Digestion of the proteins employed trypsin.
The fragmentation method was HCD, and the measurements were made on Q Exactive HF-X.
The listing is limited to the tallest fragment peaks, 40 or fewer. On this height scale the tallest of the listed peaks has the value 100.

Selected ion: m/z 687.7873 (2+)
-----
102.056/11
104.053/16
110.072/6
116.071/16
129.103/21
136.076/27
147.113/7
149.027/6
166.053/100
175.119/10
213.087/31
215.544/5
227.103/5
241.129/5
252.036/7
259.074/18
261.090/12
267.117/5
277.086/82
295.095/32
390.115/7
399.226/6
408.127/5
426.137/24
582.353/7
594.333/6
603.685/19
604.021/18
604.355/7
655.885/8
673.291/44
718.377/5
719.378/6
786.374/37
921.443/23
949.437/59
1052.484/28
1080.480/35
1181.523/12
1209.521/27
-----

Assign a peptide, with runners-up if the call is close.
TREGNDLYMEM(ox) (0.99)

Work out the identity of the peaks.
immonium E = 102.056 | immonium M = 104.053 | immonium Y = 136.076 | y(1) = 166.053 | b(2)-NH3 = 241.129 | internal ME = 261.090 | y(2)-H2O = 277.086 | y(2) = 295.095 | y(3)-H2O = 408.127 | y(3) = 426.137 | b(6) = 673.291 | b(7) = 786.374 | a(8) = 921.443 | b(8) = 949.437 | a(9) = 1052.484 | b(9) = 1080.480 | a(10) = 1181.523 | b(10) = 1209.521

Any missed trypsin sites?
The count is 1, after R2.

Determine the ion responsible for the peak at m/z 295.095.
The peak at m/z 295.095 comes from y(2), that is, the last 2 residues (EM), charge 1+.